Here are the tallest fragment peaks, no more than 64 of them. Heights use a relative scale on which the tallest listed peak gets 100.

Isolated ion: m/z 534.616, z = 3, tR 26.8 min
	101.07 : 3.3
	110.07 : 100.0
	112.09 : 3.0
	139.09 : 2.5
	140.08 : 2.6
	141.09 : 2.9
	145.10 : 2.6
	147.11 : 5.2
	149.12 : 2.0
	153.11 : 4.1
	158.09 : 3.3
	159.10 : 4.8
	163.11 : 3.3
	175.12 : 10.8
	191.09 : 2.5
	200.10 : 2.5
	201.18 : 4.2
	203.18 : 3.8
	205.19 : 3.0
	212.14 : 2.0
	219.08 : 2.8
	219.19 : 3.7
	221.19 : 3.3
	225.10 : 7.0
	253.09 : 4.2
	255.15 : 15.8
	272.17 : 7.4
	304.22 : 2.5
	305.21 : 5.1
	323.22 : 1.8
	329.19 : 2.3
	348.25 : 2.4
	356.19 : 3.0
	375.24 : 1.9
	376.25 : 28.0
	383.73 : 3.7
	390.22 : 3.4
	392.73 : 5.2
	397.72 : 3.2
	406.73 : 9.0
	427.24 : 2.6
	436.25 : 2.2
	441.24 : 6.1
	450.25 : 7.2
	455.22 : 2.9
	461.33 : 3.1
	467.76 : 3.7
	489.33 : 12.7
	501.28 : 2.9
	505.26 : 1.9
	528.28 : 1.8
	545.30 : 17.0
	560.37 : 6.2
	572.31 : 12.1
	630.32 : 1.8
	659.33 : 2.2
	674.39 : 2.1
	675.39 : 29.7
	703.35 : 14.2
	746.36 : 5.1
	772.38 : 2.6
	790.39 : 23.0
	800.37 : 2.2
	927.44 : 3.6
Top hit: (itraq8)-ALADHSMAQTPR (99%)
Chemical formula: C60[13C]7H112N21[15N]O21S; Bonds covered: 10 of 11; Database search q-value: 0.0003; Precursor neutral mass: 1600.826 Da; Order not fixed by the main ion series: Q9-T10
Identified fragments: imm. H at 110.07 | b(4) at 675.39 | b(1) at 376.25 | y(7) at 790.39 | y(2)-NH3 at 255.15 | y(6) at 703.35 | b(2) at 489.33 | y(5) at 572.31 | y(1) at 175.12 | b(5)++ at 406.73 | y(2) at 272.17 | b(6)++ at 450.25 | HS internal at 225.10 | b(3) at 560.37 | b(6)-H2O++ at 441.24 | DH internal at 253.09 | y(8) at 927.44 | y(1)-NH3 at 158.09 | imm. Q at 101.07 | b(5)-H2O++ at 397.72 | a(2) at 461.33 | y(3)-NH3 at 356.19 | imm. R-NH3 at 112.09 | y(8)-H2O++ at 455.22 | y(4) at 501.28 | SM internal at 219.08 | y(7)-H2O at 772.38 | AQ internal at 200.10 | SM-CO internal at 191.09 | a(1) at 348.25

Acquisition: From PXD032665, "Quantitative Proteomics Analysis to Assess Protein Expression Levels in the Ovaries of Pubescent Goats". The origin of the sample is Capra hircus. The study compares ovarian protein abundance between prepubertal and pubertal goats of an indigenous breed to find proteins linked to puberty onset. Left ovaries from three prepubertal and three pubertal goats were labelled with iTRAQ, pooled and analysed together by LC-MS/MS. Conditions of this sample: strain: Anhui white goat; material: ovary; itraq mix: prepubertal and pubertal ovaries. The proteins had been digested by trypsin. MS instrument: Q Exactive HF.